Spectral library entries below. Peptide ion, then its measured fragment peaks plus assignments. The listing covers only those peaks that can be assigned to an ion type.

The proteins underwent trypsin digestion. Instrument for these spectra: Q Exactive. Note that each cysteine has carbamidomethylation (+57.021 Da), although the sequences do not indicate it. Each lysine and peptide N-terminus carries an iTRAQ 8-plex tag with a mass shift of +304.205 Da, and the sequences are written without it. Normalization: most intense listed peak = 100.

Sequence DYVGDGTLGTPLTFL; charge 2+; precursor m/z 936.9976
136.075 [3.49](immonium Y)  159.076 [7.32](GT internal)  183.149 [84.33](PL-CO internal)
211.144 [67.58](PL internal)  215.140 [14.65](TL internal)  221.128 [87.79](TF-CO internal)
249.123 [46.78](TF internal)  279.170 [26.20](y2)  294.181 [100.00](TPL-H2O internal)
305.210 [3.58](tag ion)  312.191 [72.12](TPL internal)  380.218 [8.03](y3)
420.234 [91.60](b1)  459.260 [10.92](PLTF internal)  555.304 [12.89](a2)
572.349 [12.56](y5-H2O)  583.298 [56.30](b2)  590.350 [25.20](y5)
654.367 [15.52](a3)  682.364 [68.95](b3)  739.387 [16.59](b4)
854.412 [59.28](b5)  911.440 [15.25](b6)  984.491 [13.73](a7)
994.474 [36.74](b7-H2O)  1012.483 [49.98](b7)  1097.564 [6.30](a8)
1107.548 [9.38](b8-H2O)  1125.568 [31.98](b8)  1182.590 [28.98](b9)
1255.639 [14.07](a10)  1265.630 [33.57](b10-H2O)  1283.631 [37.94](b10)
How sure: 99%

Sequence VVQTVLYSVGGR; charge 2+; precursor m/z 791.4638
101.071 [13.21](immonium Q)  112.087 [13.05](immonium R-NH3)  136.076 [39.74](immonium Y)
158.092 [12.28](y1-NH3)  175.119 [40.32](y1)  272.134 [9.98](y3-NH3)
289.162 [7.88](y3)  376.284 [14.66](a1)  404.276 [100.00](b1)
503.342 [17.67](b2)  631.400 [10.68](b3)  638.321 [8.81](y6)
751.413 [12.64](y7)  831.518 [7.40](b5)  850.466 [8.48](y8)
951.524 [14.60](y9)  1079.584 [29.94](y10)  1178.652 [57.81](y11)
How sure: 99%

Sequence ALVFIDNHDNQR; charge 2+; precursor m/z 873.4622
110.071 [6.16](immonium H)  175.118 [11.55](y1)  305.207 [8.51](tag ion)
348.252 [6.52](a1)  376.245 [100.00](b1)  417.221 [56.93](y3)
461.336 [6.91](a2)  489.328 [47.19](b2)  532.246 [6.88](y4)
588.399 [24.89](b3)  669.294 [6.96](y5)  735.453 [9.71](b4)
783.344 [47.53](y6)  963.569 [8.94](b6)  1158.514 [25.05](y9)
1257.582 [25.20](y10)  1370.645 [19.62](y11)
How sure: 99%

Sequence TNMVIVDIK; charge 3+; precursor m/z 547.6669
104.053 [36.79](immonium M)  305.210 [8.95](tag ion)  328.187 [3.49](IVD internal)
406.259 [9.01](b1)  451.317 [68.02](y1)  502.290 [4.58](b2-H2O)
520.301 [87.55](b2)  564.400 [32.32](y2)  623.348 [23.89](a3)
651.342 [100.00](b3)  679.424 [27.69](y3)  722.414 [12.61](a4)
750.410 [70.56](b4)  778.500 [16.06](y4)  863.494 [17.22](b5)
891.586 [9.26](y5)  1077.580 [7.48](b7)
How sure: 99%